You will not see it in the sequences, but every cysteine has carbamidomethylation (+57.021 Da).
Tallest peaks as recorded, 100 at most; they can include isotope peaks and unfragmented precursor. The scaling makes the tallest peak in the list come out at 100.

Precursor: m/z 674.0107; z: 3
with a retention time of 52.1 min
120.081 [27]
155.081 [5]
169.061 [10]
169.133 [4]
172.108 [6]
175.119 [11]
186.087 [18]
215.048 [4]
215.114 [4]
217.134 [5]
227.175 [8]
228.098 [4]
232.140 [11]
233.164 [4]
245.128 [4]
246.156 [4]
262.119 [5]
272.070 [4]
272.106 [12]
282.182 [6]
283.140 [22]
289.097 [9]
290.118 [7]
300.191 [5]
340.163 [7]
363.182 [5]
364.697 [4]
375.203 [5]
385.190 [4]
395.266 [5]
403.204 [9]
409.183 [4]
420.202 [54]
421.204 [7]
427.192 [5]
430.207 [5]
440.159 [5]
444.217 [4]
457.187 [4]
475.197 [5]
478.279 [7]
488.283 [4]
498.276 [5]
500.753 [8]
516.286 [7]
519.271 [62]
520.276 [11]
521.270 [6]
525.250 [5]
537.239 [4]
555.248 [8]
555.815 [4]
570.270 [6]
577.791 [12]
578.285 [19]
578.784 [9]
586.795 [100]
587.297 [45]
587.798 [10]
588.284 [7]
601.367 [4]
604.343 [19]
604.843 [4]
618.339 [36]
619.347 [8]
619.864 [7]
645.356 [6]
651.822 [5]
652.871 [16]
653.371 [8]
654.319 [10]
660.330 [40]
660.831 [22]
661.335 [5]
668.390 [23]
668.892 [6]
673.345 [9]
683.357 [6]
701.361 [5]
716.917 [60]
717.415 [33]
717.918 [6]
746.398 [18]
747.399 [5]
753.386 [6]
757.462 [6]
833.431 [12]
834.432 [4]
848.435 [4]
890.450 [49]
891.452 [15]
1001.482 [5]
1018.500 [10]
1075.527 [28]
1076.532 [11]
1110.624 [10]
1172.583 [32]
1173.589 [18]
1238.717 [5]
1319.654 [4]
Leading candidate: QCSVLLFPGQGSQVVGMGR
Posterior probability: 99%
Monoisotopic mass: 2019.0030 Da | Intensity explained: 69% | Protein: Malonyl-CoA-acyl carrier protein transacylase, mitochondrial (MCAT, Q8IVS2) | Residues: 61-79 | Organism: Homo sapiens | Precursor neutral mass: 2019.010 Da | Stretches of unproven order: Q1-C2, S3-V4, G9-Q10
Peak assignments: y1 = 175.119, y2 = 232.140, y3 = 363.182, y4 = 420.202, y5 = 519.271, y6 = 618.339, y7 = 746.398, y8 = 833.431, y9 = 890.450, y11 = 1075.527, y12 = 1172.583, y12^2 = 586.795, y13 = 1319.654, y13^2 = 660.330, b2 = 289.097, b4 = 475.197, b5 = 588.284, b6 = 701.361, b7 = 848.435, y2-17 = 215.114, y10-17 = 1001.482, y10-18^2 = 500.753, y12-18^2 = 577.791, y12-17^2 = 578.285, y13-17^2 = 651.822, b2-17 = 272.070, b4-18 = 457.187, b5-18 = 570.270, b6-18 = 683.357, internal PG = 155.081, internal GQ = 186.087, internal FP-28 = 217.134, internal LL = 227.175, internal FP = 245.128, internal SVL-18 = 282.182, internal PGQ = 283.140, internal SVL = 300.191, internal PGQG = 340.163, internal PGQGS = 427.192, internal FPGQ = 430.207, internal PGQGSQ = 555.248, immonium F = 120.081, y4 iso1 = 421.204, y5 iso1 = 520.276, y12-17^2 iso1 = 578.784, y12^2 iso1 = 587.297, y12^2 iso2 = 587.798, y6 iso1 = 619.347, y13^2 iso1 = 660.831, y13^2 iso2 = 661.335, y7 iso1 = 747.399, y8 iso1 = 834.432, y9 iso1 = 891.452, y11 iso1 = 1076.532, y12 iso1 = 1173.589

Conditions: Species of origin: Homo sapiens. Fragmentation method: HCD.